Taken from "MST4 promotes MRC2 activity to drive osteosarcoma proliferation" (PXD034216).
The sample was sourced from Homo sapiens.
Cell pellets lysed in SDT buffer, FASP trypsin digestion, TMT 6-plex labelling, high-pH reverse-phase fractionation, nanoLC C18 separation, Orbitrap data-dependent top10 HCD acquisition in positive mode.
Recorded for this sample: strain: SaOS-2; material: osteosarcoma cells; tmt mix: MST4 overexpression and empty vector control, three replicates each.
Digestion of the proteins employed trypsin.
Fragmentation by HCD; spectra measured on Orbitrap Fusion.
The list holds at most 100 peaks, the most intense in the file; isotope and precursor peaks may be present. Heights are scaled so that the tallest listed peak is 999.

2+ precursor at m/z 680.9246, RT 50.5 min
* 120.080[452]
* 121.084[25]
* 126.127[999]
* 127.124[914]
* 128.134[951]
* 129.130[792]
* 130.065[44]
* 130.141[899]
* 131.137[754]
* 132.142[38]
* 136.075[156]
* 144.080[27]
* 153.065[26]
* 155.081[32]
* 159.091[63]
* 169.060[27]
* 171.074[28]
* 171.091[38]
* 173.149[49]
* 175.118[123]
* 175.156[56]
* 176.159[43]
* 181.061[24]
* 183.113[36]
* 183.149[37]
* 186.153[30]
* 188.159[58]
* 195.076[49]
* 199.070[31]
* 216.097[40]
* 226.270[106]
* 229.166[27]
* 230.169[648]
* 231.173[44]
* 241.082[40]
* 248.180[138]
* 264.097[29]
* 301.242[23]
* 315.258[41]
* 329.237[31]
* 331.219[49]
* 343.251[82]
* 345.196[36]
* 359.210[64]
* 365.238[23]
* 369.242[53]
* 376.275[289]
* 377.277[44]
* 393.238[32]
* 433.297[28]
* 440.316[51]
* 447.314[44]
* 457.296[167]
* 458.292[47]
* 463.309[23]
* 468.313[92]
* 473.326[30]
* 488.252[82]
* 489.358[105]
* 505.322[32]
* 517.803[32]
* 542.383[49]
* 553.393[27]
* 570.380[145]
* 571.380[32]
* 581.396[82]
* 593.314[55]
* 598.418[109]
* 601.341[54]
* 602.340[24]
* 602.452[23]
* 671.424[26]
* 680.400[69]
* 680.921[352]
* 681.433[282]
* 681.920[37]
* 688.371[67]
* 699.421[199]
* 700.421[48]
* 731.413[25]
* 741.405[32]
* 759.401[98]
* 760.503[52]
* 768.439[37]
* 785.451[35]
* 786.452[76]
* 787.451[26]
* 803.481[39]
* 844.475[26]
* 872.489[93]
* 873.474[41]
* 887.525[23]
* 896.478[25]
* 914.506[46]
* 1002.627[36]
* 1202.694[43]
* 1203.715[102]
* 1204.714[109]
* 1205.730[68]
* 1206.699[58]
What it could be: {"(+229.16)-EELSAILK(+229.16)": 0.99}
Mods: a TMT 6/10/11-plex tag on the N-terminus and a TMT 6/10/11-plex tag on K8 | Molecular formula: C56[13C]8H111N11[15N]2O18 | Calculated monoisotopic mass: 1359.8379 Da | Error: -2.4 ppm | Intensity explained: 62% | Bond coverage: 7 of 7 | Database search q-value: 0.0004 | Neutral mass: 1359.835 Da
Peaks accounted for:
* 126.127 = reporter ion
* 128.134 = reporter ion
* 127.124 = reporter ion
* 130.141 = reporter ion
* 129.130 = reporter ion
* 131.137 = reporter ion
* 230.169 = whole tag
* 680.921 = parent++
* 376.275 = y1
* 489.358 = y2
* 759.401 = b5
* 872.489 = b6
* 488.252 = b2
* 688.371 = b4
* 359.210 = b1
* 601.341 = b3
* 760.503 = y5
* 331.219 = a1
* 231.173 = whole tag M+1
* 377.277 = y1 M+1
* 132.142 = reporter ion M+1
* 1002.627 = y7
* 741.405 = b5-H2O
* 731.413 = a5
* 602.340 = b3 M+1
* 602.452 = y3